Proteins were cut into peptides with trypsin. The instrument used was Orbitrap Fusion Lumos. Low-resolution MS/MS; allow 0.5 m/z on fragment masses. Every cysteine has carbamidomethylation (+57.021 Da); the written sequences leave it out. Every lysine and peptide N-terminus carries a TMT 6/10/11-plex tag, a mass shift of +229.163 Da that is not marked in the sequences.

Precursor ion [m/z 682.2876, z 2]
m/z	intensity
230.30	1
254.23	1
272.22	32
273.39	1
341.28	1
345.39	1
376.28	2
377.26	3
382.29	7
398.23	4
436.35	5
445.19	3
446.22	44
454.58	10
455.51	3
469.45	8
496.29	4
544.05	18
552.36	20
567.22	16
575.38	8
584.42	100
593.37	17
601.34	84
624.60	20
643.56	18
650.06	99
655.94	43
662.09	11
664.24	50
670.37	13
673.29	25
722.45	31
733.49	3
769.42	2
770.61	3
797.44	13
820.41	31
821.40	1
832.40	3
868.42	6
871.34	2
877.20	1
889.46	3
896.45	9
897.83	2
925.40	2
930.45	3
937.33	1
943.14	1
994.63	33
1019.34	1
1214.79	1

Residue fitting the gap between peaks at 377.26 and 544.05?
Peak-to-peak difference 166.79; matches serine (S) with phosphorylation, residue mass 167.00.

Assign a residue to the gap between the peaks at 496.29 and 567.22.
A difference of 70.93 is observed; it matches alanine (A), residue mass 71.04.

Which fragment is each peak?
m/z 272.22: y2 +PR
m/z 496.29: y4 +GS(+79.97)
m/z 567.22: y5 +A
m/z 820.41: y8 +PGV
m/z 377.26: b1 +M(+15.99)
m/z 544.05: b2 +S(+79.97)
m/z 797.44: b5 +PGV
m/z 868.42: b6 +A
m/z 925.40: b7 +G
m/z 254.23: y2-H2O
m/z 341.28: y3-H3PO4
m/z 398.23: y4-H3PO4
m/z 469.45: y5-H3PO4
m/z 722.45: y8-H3PO4
m/z 889.46: y9-H3PO4
m/z 445.19: y9-H3PO4^2
m/z 446.22: b2-H3PO4
m/z 770.61: b6-H3PO4
m/z 670.37: a4
m/z 673.29: parent-H2O^2
m/z 821.40: y8+i

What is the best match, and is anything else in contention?
1. M(+15.99)S(+79.97)PGVAGS(+79.97)PR [0.99]

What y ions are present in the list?
y2, y4, y5 and y8.